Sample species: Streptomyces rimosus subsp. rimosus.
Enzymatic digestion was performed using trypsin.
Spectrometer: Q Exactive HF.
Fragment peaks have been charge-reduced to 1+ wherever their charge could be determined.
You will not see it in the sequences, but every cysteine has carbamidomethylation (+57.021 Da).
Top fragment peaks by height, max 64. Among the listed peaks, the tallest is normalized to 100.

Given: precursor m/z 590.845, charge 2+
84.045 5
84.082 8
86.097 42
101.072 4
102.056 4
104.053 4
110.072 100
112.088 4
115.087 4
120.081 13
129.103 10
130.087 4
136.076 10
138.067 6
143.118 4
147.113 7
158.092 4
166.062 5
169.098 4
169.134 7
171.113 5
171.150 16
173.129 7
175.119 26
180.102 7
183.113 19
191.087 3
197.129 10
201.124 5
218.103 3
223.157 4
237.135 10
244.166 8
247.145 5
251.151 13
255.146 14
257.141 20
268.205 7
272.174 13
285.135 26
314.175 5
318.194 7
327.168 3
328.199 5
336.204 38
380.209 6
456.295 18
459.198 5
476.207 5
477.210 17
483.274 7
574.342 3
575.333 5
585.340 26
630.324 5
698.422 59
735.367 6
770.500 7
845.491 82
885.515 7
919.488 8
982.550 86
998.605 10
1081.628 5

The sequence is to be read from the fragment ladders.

The precursor has m/z 590.845 and charge 2+, which gives a neutral mass of 1179.675 Da.

In the y series, reading runs from the C-terminus and begins at water plus a proton (19.018):
y1 175.119: +156.101 = R
y2 272.174: +97.055 = P
y4 456.295: +184.121 = possibly A + L/I
y5 585.340: +129.045 = E
y6 698.422: +113.082 = L/I
y7 845.491: +147.069 = F
y8 982.550: +137.059 = H
y9 1081.628: +99.078 = V
How far from the last y ion to MH+? 99.05 = V

b-ion series, N-terminus onward, starting at 1.007 (a proton):
b ion 336.204: +335.197 = a stretch of undetermined residues
b ion 483.274: +147.070 = F

Together the steps give VVHFLE<gap 184.121>PR, with each open stretch written as its mass. Leu and Ile weigh the same, so both are written L.

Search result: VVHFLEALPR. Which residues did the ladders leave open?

AL accounts for the 184.121 gap (calc. 184.121).
Calculated mass 1179.676 Da; observed 1179.675 Da.

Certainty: 0.99
Marked peaks:
- imm. H, 110.072
- y8, 982.550
- y7, 845.491
- y6, 698.422
- imm. L/I, 86.097
- b3, 336.204
- y5, 585.340
- internal HF, 285.135
- y1, 175.119
- internal HF-CO, 257.141
- y4, 456.295
- a2, 171.150
- y2-NH3, 255.146
- y2, 272.174
- imm. F, 120.081
- internal VH, 237.135
- b3-H2O, 318.194
- b4, 483.274
- y9, 1081.628
- internal LEA, 314.175
- imm. E-H2O, 84.045
- imm. R-NH3, 112.088
- imm. E, 102.056
- y1-NH3, 158.092